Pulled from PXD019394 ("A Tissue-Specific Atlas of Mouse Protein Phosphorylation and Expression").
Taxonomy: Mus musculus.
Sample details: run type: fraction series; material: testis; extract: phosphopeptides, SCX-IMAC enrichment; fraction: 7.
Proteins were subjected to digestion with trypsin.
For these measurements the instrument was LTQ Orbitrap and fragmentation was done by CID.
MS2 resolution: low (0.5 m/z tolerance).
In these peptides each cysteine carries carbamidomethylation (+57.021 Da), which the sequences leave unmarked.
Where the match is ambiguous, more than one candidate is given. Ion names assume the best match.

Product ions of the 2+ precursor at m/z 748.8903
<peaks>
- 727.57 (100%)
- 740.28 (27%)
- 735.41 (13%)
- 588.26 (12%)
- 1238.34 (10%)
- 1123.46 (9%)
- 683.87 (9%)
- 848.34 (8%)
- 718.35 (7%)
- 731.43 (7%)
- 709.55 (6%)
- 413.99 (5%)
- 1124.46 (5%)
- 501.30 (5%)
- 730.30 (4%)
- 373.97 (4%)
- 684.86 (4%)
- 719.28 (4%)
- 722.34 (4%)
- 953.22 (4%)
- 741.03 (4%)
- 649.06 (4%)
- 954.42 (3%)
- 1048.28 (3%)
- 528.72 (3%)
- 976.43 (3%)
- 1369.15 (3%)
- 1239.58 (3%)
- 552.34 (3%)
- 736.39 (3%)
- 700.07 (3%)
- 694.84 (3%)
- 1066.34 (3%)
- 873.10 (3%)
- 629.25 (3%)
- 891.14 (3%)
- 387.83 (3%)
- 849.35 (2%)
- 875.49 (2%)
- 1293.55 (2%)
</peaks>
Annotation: 413.99 -> y4, 501.30 -> y5, 588.26 -> y6, 735.41 -> y7, 848.34 -> y8, 976.43 -> y9, 1123.46 -> y10, 1238.34 -> y11, 683.87 -> y12^2+, 373.97 -> b3, 649.06 -> b5, 1293.55 -> b11, 718.35 -> y7-NH3, 1066.34 -> b9-NH3, 719.28 -> y7-NH3 13C, 736.39 -> y7 13C, 849.35 -> y8 13C, 1124.46 -> y10 13C
ID: [+43.0058]-SKDFQLFSSPLGK - 0.90
Elemental formula: C68H105N17O21; Calculated mass: 1495.7671 Da; Mass error: -0.7 ppm; Protein's organism: Mus musculus; Precursor neutral mass: 1495.766 Da